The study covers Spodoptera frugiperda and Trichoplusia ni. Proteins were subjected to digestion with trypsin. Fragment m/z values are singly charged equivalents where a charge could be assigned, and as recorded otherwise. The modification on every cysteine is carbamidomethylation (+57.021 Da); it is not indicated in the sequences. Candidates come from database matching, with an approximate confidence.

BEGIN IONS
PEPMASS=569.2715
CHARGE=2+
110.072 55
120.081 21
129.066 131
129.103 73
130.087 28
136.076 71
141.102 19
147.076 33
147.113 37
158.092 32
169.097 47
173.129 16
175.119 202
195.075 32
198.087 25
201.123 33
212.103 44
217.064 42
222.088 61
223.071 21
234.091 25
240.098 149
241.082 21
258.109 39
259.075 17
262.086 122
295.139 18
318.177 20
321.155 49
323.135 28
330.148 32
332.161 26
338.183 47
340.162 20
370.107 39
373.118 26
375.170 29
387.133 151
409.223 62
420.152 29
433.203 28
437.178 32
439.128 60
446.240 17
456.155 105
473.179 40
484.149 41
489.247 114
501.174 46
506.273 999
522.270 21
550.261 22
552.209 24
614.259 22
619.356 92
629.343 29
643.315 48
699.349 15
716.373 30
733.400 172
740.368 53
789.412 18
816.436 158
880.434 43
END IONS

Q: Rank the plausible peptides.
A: EQM(ox)NIPAYR
Probability correct: 99%

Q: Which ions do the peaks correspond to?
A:
Imm-Y	136.076
PA-CO internal	141.102
y1-NH3	158.092
PA internal	169.097
y1	175.119
M(ox)N-CO internal	234.091
b2-H2O	240.098
b2-NH3	241.082
b2	258.109
M(ox)N internal	262.086
y2-NH3	321.155
PAY internal	332.161
y2	338.183
M(ox)NI internal	375.170
b3-H2O	387.133
y3	409.223
y4-NH3	489.247
b4-H2O	501.174
y4	506.273
b5-H2O	614.259
y5	619.356
y6-NH3	716.373
y6	733.400
y7-CH4SO	816.436
y7	880.434

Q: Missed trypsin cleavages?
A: Missed sites: 0.

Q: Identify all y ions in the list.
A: y1, y2, y3, y4, y5, y6 and y7.